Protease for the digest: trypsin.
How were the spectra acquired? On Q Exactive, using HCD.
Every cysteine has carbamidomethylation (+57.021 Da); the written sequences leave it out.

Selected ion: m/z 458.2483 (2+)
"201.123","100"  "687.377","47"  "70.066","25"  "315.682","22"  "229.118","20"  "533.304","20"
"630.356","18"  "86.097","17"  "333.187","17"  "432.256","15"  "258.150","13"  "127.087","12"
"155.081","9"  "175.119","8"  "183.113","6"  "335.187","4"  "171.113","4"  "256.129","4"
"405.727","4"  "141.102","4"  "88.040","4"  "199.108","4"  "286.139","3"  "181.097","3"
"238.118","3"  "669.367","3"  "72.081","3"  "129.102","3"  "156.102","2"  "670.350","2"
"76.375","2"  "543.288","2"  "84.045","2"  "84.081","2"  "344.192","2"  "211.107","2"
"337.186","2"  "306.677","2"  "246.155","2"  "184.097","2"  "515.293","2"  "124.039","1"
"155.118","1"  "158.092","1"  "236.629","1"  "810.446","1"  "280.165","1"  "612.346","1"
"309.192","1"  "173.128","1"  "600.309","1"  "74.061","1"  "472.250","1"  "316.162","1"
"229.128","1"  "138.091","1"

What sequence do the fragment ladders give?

Precursor record: m/z 458.2483 | charge 2+ | neutral mass 914.482 Da.

Starting from water plus a proton (19.018), the y series reads from the C-terminus:
y1 175.119: +156.101 = R
y2 246.155: +71.036 = A
y3 333.187: +87.032 = S
y4 432.256: +99.069 = V
y5 533.304: +101.048 = T
y6 630.356: +97.052 = P
y7 687.377: +57.021 = G
Interval from the last y ion to the full peptide (MH+): 228.11 = a gap that could be D + L/I, or E + V, or M + P

With a proton (1.007) as the starting point, the b ladder from the N-terminus reads:
b2 229.118: +228.111 = a gap that could be D + L/I, or E + V, or M + P
b3 286.139: +57.021 = G

Together the steps give <gap 228.111>GPTVSAR, with each open stretch written as its mass.

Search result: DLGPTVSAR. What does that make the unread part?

The gap of 228.111 is DL, calculated 228.111.
Calculated mass 914.482 Da; observed 914.482 Da.

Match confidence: almost certain, 99%
Ion assignments:
* 70.066 = P immonium
* 72.081 = V immonium
* 74.061 = T immonium
* 86.097 = L/I immonium
* 88.040 = a1
* 127.087 = internal-GP-CO
* 155.081 = internal-GP
* 158.092 = y1-NH3
* 171.113 = internal-LG
* 175.119 = y1
* 181.097 = internal-PT-H2O
* 199.108 = internal-PT
* 201.123 = a2
* 211.107 = b2-H2O
* 229.118 = b2
* 229.128 = y2-NH3
* 238.118 = internal-GPT-H2O
* 246.155 = y2
* 256.129 = internal-GPT
* 258.150 = y5-H2O++
* 286.139 = b3
* 306.677 = y6-H2O++
* 315.682 = y6++
* 316.162 = y3-NH3
* 333.187 = y3
* 335.187 = y7-H2O++
* 344.192 = y7++
* 432.256 = y4
* 515.293 = y5-H2O
* 533.304 = y5
* 612.346 = y6-H2O
* 630.356 = y6
* 669.367 = y7-H2O
* 687.377 = y7